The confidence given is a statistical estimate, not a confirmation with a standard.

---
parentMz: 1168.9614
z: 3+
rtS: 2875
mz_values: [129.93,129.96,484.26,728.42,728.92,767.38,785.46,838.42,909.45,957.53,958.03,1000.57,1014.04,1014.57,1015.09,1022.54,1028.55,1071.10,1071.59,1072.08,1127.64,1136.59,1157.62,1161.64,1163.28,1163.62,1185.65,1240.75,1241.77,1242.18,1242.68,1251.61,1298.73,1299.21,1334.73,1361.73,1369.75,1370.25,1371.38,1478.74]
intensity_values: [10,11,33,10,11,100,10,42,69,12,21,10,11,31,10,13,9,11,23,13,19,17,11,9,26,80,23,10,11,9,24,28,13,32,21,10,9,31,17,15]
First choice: YKDRPGIIALIGSALSSNGINIDNIAAPADHATR
Confidence: 90%
Lower-ranked matches: none
Modified residues: none; Elemental formula: C152H250N46O49; Calculated mass: 3503.8485 Da; Intensity explained: 69%; Backbone bonds with an ion: 13 of 33; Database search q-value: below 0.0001; From protein: D-3-phosphoglycerate dehydrogenase (Amuc_0705, B2UQ07); Species: Akkermansia muciniphila
Marked peaks: y(4) at 484.26 | y(7) at 767.38 | y(8) at 838.42 | y(9) at 909.45 | y(10) at 1022.54 | y(11) at 1136.59 | y(12) at 1251.61 | y(14) at 1478.74 | b(9) at 1014.57 | b(11) at 1240.75 | b(14)++ at 728.42 | b(19)++ at 957.53 | b(21)++ at 1071.10 | b(24)++ at 1242.18 | b(25)++ at 1298.73 | b(27)++ at 1369.75 | precursor-NH3+++ at 1163.28 | b(14)++ 13C at 728.92 | b(19)++ 13C at 958.03 | b(21)++ 13C at 1071.59 | precursor-NH3+++ 13C at 1163.62 | b(24)++ 13C at 1242.68

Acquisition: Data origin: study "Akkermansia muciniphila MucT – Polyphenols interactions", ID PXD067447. The sample is from Akkermansia muciniphila ATCC BAA-835. Conditions of this sample: strain: MucT (ATCC BAA-835); material: cells; medium: basal medium; treatment: vehicle control; time: 12 h. Proteolysis was carried out with trypsin. Instrument = Orbitrap Exploris 480; fragmentation = HCD.